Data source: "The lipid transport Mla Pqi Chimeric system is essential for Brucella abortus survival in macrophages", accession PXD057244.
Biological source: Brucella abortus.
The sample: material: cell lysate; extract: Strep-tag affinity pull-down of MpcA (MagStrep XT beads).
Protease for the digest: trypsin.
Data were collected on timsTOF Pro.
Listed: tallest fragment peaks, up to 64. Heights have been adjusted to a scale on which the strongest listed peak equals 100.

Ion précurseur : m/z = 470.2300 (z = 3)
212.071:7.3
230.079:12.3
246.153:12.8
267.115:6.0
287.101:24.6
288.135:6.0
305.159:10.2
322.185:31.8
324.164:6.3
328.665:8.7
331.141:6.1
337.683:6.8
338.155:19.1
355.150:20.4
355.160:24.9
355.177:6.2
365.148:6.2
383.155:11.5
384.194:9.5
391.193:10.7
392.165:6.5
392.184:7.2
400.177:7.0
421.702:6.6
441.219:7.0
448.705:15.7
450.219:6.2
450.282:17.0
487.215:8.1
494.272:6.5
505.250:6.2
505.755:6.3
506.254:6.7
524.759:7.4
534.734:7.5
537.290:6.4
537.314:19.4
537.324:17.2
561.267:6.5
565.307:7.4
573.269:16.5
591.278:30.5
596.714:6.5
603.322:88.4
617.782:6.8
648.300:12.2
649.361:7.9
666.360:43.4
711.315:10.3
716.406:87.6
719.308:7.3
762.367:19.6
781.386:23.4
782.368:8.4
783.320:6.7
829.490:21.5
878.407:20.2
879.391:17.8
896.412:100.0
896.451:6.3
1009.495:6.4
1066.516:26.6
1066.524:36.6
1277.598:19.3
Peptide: LNN(deam)GLDDESKFR (prob. 0.95)
Precursor error: +3.6 ppm
Intensity explained: 44%
Bonds covered: 11 of 11
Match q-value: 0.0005
Protein match: 25 kDa outer-membrane immunogenic protein (omp25, Q44664)
Protein positions: 145-156
Protein's organism: Brucella abortus
Measured neutral mass: 1407.668 Da
Stretches of unproven order: none
Labelled peaks:
230.079	internal NN(deam)
305.159	y2-NH3
322.185	y2
383.155	b4-NH3
391.193	y6^2
400.177	b4
448.705	y7^2
450.282	y3
505.250	y8^2
505.755	y8^2 iso1
506.254	y8^2 iso2
524.759	y9-H2O^2
537.314	y4
591.278	y10^2
617.782	b11^2
648.300	y11^2
666.360	y5
781.386	y6
878.407	y7-H2O
879.391	y7-NH3
896.412	y7
1009.495	y8
1066.516	y9
1277.598	y11-H2O